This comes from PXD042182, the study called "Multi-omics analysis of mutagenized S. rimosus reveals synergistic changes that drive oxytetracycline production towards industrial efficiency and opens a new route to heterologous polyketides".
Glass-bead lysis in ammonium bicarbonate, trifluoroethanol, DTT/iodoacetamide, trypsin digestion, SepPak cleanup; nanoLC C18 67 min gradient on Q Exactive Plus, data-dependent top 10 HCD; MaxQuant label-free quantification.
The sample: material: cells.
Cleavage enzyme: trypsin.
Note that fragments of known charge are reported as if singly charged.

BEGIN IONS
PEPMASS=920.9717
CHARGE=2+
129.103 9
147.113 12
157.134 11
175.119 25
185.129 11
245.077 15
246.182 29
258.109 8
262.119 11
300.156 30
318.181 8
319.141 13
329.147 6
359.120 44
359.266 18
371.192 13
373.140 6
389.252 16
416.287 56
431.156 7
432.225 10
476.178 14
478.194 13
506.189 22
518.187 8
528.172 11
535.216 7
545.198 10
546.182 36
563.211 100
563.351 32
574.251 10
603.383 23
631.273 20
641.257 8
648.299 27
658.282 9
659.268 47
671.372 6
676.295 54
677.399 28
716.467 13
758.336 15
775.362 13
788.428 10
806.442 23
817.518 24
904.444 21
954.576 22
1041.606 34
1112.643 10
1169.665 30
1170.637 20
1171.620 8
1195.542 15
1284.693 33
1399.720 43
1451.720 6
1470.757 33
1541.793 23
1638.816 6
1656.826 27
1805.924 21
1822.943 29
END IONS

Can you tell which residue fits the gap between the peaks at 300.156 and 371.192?
It works out to 71.036, which fits alanine (A) (residue mass 71.037).

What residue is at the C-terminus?
Arginine, symbol R.

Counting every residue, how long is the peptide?
18 residues.

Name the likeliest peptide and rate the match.
* ALDAADDGASHTITITLR, 99%

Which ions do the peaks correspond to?
157.13,a2+
175.12,y1+
185.13,b2+
258.11,internal-DAA
300.16,b3+
359.12,internal-ADDG
371.19,b4+
389.25,y3+
603.38,y5+
716.47,y6+
817.52,y7+
954.58,y8+
1041.61,y9+
1112.64,y10+
1169.67,y11+
1284.69,y12+
1399.72,y13+
1470.76,y14+
1541.79,y15+
1638.82,y16-H2O+
1656.83,y16+